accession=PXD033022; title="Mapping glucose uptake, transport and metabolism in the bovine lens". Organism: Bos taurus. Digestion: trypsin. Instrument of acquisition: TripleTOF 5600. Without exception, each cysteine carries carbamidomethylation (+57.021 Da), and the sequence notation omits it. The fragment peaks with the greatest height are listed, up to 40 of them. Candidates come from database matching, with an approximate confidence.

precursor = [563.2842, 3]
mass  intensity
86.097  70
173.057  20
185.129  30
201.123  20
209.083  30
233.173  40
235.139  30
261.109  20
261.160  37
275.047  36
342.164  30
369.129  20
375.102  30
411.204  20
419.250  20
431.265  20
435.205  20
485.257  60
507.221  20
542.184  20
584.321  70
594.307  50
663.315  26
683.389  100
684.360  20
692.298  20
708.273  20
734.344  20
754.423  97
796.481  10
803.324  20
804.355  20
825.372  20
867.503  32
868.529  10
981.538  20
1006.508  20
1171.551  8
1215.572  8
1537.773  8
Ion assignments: 485.26 = y3+ | 584.32 = y4+ | 683.39 = y5+ | 754.42 = y6+ | 867.50 = y7+ | 261.16 = b2+ | 507.22 = b4+ | 692.30 = b6+ | 803.32 = b7-H2O+ | 173.06 = internal-DG | 185.13 = internal-IA | 86.10 = L/I immonium
Putative peptide: LFMDGQEIAVVYFR
Reliability: fairly confident, 90%
Modifications: none; Formula: C79H118N18O21S; Calculated mass: 1686.8440 Da; Precursor error: -7.8 ppm; Share of listed intensity explained: 48%; Bonds covered: 8 of 13; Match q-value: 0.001; Neutral mass: 1686.831 Da